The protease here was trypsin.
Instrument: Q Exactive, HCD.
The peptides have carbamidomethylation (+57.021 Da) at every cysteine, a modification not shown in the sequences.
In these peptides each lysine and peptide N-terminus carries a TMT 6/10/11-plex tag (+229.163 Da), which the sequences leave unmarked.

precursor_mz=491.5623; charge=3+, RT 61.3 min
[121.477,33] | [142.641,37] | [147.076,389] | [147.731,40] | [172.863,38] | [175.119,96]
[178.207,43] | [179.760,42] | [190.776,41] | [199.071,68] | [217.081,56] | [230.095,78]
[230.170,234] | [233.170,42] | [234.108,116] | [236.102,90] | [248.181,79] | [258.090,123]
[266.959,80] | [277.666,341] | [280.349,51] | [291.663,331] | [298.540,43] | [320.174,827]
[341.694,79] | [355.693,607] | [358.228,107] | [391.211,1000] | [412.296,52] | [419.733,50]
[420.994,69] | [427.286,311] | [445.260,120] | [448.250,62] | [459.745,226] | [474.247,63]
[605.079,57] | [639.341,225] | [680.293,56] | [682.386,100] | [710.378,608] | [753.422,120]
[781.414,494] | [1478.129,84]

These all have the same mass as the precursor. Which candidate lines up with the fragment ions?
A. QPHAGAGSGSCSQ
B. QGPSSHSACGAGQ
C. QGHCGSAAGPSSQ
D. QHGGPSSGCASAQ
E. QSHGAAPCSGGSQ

QSHGAAPCSGGSQ, labeled E. Matches among the b and y ions: 3 for A, 2 for B, 3 for C, 2 for D and 11 for E.

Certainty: 99%
Marked peaks:
- 147.076: y1
- 217.081: y2-17
- 230.095: PC-28 internal
- 230.170: intact tag
- 234.108: y2
- 258.090: PC internal
- 291.663: b3^2+
- 320.174: b4^2+
- 355.693: b5^2+
- 358.228: b1
- 391.211: b6^2+
- 445.260: b2
- 639.341: b4
- 682.386: a5
- 710.378: b5
- 753.422: a6
- 781.414: b6